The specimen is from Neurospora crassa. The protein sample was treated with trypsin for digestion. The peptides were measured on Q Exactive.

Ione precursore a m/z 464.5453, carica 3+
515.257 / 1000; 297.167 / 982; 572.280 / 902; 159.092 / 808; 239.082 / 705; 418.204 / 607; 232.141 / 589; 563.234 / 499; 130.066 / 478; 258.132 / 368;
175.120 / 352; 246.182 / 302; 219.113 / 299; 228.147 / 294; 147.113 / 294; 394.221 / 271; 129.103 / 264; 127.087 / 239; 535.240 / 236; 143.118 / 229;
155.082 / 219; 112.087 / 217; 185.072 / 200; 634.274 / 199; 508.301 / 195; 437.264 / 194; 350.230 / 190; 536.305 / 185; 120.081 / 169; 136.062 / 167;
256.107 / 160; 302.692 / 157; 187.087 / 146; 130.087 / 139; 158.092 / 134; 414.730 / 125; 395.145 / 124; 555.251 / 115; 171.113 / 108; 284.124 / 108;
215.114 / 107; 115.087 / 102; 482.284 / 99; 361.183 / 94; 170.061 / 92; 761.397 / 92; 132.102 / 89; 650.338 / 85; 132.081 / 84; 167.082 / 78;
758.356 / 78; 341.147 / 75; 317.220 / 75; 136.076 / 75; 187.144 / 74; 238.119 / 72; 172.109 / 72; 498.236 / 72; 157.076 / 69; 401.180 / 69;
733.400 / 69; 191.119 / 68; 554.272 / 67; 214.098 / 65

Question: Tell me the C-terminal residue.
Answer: Arginine [R].

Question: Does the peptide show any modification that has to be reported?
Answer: Yes. Modification list: phosphorylation on S3.

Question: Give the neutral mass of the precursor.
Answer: A neutral mass of 1390.614 Da follows from (m/z − 1.00728) × 3.

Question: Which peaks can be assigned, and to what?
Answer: imm. R-NH3 112.09, int(GP-CO) 127.09, int(GP) 155.08, y1-NH3 158.09, imm. W 159.09, y1 175.12, y2-NH3 215.11, b2 228.15, y2 232.14, y5++ 258.13, int(PGE) 284.12, b3-H3PO4 297.17, int(GPGE) 341.15, y3 361.18, b4-H3PO4 394.22, b3 395.15, y4-NH3 401.18, y4 418.20, y5-NH3 498.24, y5 515.26, a5 535.24, y6-H2O 554.27, y6-NH3 555.25, b5 563.23, y6 572.28, b6 634.27, y7 758.36

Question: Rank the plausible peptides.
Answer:
* RAS[+79.9663]PAAWGPGEGR: very high

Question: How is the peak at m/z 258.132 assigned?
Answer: That's y5++ at m/z 258.132, in other words the last 5 residues (PGEGR), charge 2+.

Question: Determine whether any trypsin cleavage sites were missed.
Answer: Total missed: 1 (after R1).